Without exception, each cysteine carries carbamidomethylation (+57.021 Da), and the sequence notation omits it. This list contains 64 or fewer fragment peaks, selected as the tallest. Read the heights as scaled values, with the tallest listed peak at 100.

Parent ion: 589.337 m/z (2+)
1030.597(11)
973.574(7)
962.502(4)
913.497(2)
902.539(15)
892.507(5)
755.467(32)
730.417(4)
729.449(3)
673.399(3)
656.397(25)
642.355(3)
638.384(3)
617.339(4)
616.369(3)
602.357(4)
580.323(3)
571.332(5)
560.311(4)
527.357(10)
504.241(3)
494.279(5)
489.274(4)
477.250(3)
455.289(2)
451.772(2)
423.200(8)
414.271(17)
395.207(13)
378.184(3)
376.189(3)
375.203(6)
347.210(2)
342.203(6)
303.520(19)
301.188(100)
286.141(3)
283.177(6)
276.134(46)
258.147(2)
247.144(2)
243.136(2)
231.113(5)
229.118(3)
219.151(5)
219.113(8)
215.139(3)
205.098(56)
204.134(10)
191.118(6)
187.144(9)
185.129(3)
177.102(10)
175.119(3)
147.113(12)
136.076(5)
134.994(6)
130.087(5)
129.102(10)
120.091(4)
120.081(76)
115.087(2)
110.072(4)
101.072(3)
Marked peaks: 147.113 is y(1), 204.134 is y(2), 301.188 is y(3), 414.271 is y(4), 527.357 is y(5), 656.397 is y(6), 755.467 is y(7), 902.539 is y(8), 451.772 is y(8)++, 973.574 is y(9), 1030.597 is y(10), 205.098 is b(2), 276.134 is b(3), 423.200 is b(4), 129.102 is y(1)-H2O, 130.087 is y(1)-NH3, 283.177 is y(3)-H2O, 638.384 is y(6)-H2O, 177.102 is a(2), 395.207 is a(4), 191.118 is AF-CO internal, 215.139 is EI-CO internal, 219.113 is AF internal, 219.151 is FV-CO internal, 229.118 is VE internal, 243.136 is EI internal, 247.144 is FV internal, 342.203 is VEI internal, 375.203 is GAFV internal, 376.189 is FVE internal, 455.289 is VEIL internal, 489.274 is FVEI internal, 120.081 is F immonium
Putative peptide: FGAFVEILPGK
Estimated confidence: 0.99
Mods: none
Calculated monoisotopic mass: 1176.6543 Da
Precursor neutral mass: 1176.659 Da
Order taken from the database: none

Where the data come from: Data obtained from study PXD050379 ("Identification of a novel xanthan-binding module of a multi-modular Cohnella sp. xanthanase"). Taxonomy: Cohnella sp. Sample conditions: strain: 56 VKM B-36720; genome: JAZDQE000000000; material: culture supernatant (secretome); extract: in-gel tryptic digest. For digestion, trypsin was used. MS instrument: Q Exactive HF | fragmentation: HCD.